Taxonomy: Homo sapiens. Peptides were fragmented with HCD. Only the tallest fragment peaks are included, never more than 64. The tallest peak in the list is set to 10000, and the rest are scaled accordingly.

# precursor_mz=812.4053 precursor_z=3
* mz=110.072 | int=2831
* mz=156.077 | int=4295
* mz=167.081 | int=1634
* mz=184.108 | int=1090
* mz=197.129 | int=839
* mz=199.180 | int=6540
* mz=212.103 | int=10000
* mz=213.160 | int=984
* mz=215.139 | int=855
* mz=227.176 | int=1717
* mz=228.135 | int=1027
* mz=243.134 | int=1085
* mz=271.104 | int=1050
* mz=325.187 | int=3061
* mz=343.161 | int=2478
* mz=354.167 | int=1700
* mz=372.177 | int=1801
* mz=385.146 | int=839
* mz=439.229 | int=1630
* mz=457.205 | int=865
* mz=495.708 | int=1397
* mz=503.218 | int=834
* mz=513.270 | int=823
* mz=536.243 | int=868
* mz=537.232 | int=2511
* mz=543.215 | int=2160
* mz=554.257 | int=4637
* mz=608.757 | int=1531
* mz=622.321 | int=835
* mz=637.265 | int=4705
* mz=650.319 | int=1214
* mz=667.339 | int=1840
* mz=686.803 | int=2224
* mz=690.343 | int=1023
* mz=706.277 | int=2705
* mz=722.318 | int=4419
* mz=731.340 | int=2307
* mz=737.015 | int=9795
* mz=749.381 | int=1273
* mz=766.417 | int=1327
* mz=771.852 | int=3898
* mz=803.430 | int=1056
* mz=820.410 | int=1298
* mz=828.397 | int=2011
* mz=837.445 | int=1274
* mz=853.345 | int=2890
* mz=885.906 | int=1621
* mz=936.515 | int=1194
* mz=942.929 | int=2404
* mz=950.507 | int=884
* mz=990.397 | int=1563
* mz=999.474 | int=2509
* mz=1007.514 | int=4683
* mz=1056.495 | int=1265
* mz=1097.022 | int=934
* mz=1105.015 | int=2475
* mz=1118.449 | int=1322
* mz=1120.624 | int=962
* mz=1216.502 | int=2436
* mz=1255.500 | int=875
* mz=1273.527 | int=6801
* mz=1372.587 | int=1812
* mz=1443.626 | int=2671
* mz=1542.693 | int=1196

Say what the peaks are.
110.072 [H immonium] | 156.077 [y1] | 184.108 [internal PN-CO] | 199.180 [a2] | 212.103 [internal PN] | 213.160 [internal IV] | 227.176 [b2] | 228.135 [internal NL] | 271.104 [y2] | 325.187 [internal LPN] | 343.161 [internal LND] | 385.146 [y3] | 439.229 [internal PNLN] | 457.205 [internal NLND] | 495.708 [y8++] | 543.215 [y5] | 554.257 [internal PNLND] | 608.757 [y10++] | 637.265 [y11++] | 667.339 [internal PNLNDI] | 686.803 [y12++] | 706.277 [y6] | 722.318 [y13++] | 737.015 [y20+++] | 771.852 [y14++] | 828.397 [y15++] | 853.345 [y7] | 885.906 [y16++] | 942.929 [y17++] | 990.397 [y8] | 999.474 [y18++] | 1056.495 [y19++] | 1105.015 [y20++] | 1216.502 [y10] | 1255.500 [y11-H2O] | 1273.527 [y11] | 1372.587 [y12] | 1443.626 [y13] | 1542.693 [y14]

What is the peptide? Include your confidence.
LLPNLNDIVAVGPEHFYGTNDH
Conf.: confident